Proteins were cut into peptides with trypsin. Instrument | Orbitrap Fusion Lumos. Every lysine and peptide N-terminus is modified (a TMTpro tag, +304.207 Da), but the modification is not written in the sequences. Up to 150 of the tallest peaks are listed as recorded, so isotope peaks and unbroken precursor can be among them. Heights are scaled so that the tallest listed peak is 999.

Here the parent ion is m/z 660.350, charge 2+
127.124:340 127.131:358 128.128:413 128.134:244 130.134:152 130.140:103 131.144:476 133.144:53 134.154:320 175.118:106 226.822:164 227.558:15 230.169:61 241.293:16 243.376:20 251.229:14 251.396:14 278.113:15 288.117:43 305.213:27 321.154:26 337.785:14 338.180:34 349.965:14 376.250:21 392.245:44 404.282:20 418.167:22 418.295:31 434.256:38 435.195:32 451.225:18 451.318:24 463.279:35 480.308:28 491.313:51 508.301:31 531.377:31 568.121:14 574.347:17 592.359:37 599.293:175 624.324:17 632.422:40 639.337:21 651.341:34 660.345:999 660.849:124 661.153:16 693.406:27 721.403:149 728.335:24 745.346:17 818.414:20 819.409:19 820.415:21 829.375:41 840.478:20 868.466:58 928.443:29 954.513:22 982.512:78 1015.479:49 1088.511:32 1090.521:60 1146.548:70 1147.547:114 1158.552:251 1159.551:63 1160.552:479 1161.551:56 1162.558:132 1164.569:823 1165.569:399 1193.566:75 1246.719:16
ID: SVTEFNYR
ID confidence: 99%
Alternatives: none
PTMs: only the fixed ones; Monoisotopic mass: 1318.6842 Da; Matched intensity: 57%; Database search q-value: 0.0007; Order taken from the database: none
Interpreted peaks: 127.124 tag reporter, 127.131 tag reporter, 128.128 tag reporter, 128.134 tag reporter, 130.134 tag reporter, 130.140 tag reporter, 131.144 tag reporter, 133.144 tag reporter, 134.154 tag reporter, 175.118 y1, 305.213 tag ion, 321.154 y2-NH3, 338.180 y2, 392.245 b1, 435.195 y3-NH3, 491.313 b2, 574.347 b3-H2O, 592.359 b3, 599.293 y4, 651.341 prec-H2O++, 660.345 prec++, 660.849 prec++ 13C, 693.406 a4, 721.403 b4, 728.335 y5, 829.375 y6, 840.478 a5, 868.466 b5, 928.443 y7, 954.513 a6, 982.512 b6